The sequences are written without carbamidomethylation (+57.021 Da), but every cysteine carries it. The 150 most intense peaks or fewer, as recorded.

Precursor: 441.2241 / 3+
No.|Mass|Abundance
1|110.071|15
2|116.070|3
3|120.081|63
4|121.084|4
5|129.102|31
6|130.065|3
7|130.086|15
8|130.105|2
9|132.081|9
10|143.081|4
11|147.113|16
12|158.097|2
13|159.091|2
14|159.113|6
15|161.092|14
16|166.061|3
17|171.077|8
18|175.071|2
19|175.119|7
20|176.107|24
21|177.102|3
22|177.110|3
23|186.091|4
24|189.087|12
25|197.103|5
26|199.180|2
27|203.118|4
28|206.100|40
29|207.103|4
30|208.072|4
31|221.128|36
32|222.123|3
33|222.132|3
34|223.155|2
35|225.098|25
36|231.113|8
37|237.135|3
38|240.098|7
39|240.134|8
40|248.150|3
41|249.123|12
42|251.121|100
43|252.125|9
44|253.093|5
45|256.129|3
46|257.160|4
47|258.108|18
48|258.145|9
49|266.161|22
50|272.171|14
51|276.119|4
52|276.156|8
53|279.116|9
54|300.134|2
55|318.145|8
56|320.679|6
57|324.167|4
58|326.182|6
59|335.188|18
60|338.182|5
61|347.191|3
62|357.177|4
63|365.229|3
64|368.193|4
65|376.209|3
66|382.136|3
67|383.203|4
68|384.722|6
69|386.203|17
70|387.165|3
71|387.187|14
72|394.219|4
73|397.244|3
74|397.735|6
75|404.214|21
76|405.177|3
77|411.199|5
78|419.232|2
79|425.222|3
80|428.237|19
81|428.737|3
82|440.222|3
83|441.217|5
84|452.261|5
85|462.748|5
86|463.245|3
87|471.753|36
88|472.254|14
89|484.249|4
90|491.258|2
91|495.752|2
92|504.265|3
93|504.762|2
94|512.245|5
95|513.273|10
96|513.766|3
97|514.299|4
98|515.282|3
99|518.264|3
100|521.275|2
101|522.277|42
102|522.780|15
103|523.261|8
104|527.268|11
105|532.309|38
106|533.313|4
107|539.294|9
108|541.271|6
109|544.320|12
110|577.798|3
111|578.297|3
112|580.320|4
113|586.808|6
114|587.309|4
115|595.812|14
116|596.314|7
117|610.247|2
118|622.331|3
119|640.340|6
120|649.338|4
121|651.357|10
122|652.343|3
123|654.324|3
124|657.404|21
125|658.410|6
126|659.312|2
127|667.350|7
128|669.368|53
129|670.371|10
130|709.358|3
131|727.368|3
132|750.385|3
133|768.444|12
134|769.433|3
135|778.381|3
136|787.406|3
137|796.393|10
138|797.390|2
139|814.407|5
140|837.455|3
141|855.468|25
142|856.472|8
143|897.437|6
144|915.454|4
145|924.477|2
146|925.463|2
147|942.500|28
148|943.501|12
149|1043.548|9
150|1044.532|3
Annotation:
- y1, 147.11
- y2, 276.16
- y3, 404.21
- y4, 532.31
- y5, 669.37
- y5²⁺, 335.19
- y6²⁺, 384.72
- y7, 855.47
- y7²⁺, 428.24
- y8, 942.50
- y8²⁺, 471.75
- y9, 1043.55
- y9²⁺, 522.28
- y10²⁺, 595.81
- b2, 279.12
- y1-H2O, 129.10
- y1-NH3, 130.09
- y2-H2O, 258.15
- y3-H2O, 386.20
- y3-NH3, 387.19
- y4-H2O, 514.30
- y4-NH3, 515.28
- y5-H2O, 651.36
- y5-NH3, 652.34
- y5-H2O²⁺, 326.18
- y6-NH3²⁺, 376.21
- y7-H2O, 837.46
- y7-H2O²⁺, 419.23
- y8-H2O²⁺, 462.75
- y9-H2O²⁺, 513.27
- y9-NH3²⁺, 513.77
- y10-H2O²⁺, 586.81
- a2, 251.12
- internal TS-CO, 161.09
- internal TS-H2O, 171.08
- internal SS, 175.07
- internal TS, 189.09
- internal FT-CO, 221.13
- internal FT-H2O, 231.11
- internal VH, 237.14
- internal QE-H2O, 240.10
- internal FT, 249.12
- internal KQ, 257.16
- internal QE, 258.11
- internal HK, 266.16
- internal TSS, 276.12
- internal SVH, 324.17
- internal VHK, 365.23
- internal HKQ, 394.22
- internal SSVH, 411.20
- internal SVHK, 452.26
- internal HKQE, 523.26
- imm. H, 110.07
- imm. F, 120.08
- imm. F 13C, 121.08
- y1-H2O 13C, 130.11
- internal FT-CO 13C, 222.13
- a2 13C, 252.13
- y7²⁺ 13C, 428.74
- y8-H2O²⁺ 13C, 463.25
- y8²⁺ 13C, 472.25
- y9²⁺ 13C, 522.78
- y4 13C, 533.31
- y10-H2O²⁺ 13C, 587.31
- y10²⁺ 13C, 596.31
- y5 13C, 670.37
- y7 13C, 856.47
- y8 13C, 943.50
Putative peptide: MFTSSVHKQEK
Confidence in the match: very high, 99%
Formula: C57H92N16O18S
Monoisotopic mass: 1320.6496 Da
Error: +0.6 ppm
Share of listed intensity explained: 68%
Taxon: Homo sapiens
Observed mass: 1320.650 Da

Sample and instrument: The biological source of the sample is Homo sapiens. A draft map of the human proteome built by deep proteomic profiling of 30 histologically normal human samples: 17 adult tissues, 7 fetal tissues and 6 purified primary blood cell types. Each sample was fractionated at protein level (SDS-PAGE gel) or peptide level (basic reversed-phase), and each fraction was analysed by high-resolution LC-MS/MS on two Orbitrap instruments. Sample details: clinical group: histologically normal; time: adult; material: testis; extract: basic reversed-phase peptide fractionation; method: basic reversed-phase fractionation, LTQ Orbitrap Elite; fraction: 10. The digest was prepared with trypsin. The experiment used HCD for fragmentation.